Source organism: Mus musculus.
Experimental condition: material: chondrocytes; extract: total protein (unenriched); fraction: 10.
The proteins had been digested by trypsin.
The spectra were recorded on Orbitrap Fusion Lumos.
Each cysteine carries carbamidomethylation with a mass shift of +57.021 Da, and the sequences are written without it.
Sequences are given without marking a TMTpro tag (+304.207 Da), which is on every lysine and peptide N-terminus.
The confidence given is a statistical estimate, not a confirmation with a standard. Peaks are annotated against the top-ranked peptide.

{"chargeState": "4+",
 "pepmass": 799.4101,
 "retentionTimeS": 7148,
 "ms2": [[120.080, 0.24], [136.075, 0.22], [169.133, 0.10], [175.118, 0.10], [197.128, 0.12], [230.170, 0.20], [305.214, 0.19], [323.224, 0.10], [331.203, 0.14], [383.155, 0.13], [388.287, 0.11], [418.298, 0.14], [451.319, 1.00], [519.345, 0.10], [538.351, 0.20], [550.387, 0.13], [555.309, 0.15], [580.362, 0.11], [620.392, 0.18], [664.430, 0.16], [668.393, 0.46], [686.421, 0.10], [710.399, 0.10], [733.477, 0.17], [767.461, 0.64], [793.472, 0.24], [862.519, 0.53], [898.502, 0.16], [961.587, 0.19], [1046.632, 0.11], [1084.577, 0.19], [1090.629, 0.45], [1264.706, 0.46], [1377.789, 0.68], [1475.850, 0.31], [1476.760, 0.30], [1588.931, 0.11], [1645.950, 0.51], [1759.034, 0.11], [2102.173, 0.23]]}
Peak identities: 120.08 imm. F; 136.08 imm. Y; 305.21 whole tag; 451.32 y1; 555.31 b2; 668.39 b3; 710.40 y4; 767.46 b4; 898.50 b5
Plausible peptides:
* YSLVMEADSGTFLPTGLQFTGSDK with a sodium ion in place of a proton (+21.982 Da) (unlocalised): about even, 40%
Observed mass: 3193.611 Da